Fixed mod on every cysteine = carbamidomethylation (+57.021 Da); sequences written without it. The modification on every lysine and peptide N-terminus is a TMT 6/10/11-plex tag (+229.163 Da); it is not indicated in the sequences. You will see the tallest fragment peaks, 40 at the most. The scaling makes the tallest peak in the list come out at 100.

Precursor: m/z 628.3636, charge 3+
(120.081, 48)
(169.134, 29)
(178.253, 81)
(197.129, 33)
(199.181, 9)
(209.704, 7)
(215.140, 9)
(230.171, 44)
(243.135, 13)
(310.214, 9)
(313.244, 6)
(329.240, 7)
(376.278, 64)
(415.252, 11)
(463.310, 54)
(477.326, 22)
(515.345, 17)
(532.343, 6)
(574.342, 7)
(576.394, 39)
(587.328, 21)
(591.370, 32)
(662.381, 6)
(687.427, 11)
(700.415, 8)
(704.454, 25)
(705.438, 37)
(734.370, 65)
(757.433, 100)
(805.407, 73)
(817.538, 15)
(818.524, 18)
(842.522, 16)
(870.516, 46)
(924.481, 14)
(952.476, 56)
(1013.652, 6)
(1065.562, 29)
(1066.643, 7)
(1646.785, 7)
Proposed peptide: ANFGDAFLIELSK
How sure: 99%
Modifications: only the fixed ones | Calculated mass: 1882.0606 Da | Mass error: +4.4 ppm | Explained intensity: 53% | Bonds covered: 9 of 12 | From protein: FHA domain containing protein (Dhaf_3849, B8FS77) | Organism: Desulfitobacterium hafniense | Termini: one end was not made by the enzyme
Assigned peaks: 120.081 imm(F), 215.140 int(IE-CO), 230.171 whole tag, 243.135 int(IE), 376.278 y1, 415.252 b2, 463.310 y2, 576.394 y3, 687.427 y4-H2O, 705.438 y4, 734.370 b5, 805.407 b6, 818.524 y5, 924.481 a7, 952.476 b7, 1065.562 b8

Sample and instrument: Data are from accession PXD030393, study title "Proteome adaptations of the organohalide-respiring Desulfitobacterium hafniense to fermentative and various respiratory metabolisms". The sample was taken from Desulfitobacterium hafniense DCB-2. Protein digestion was performed with trypsin. Acquired on Orbitrap Fusion Lumos with HCD.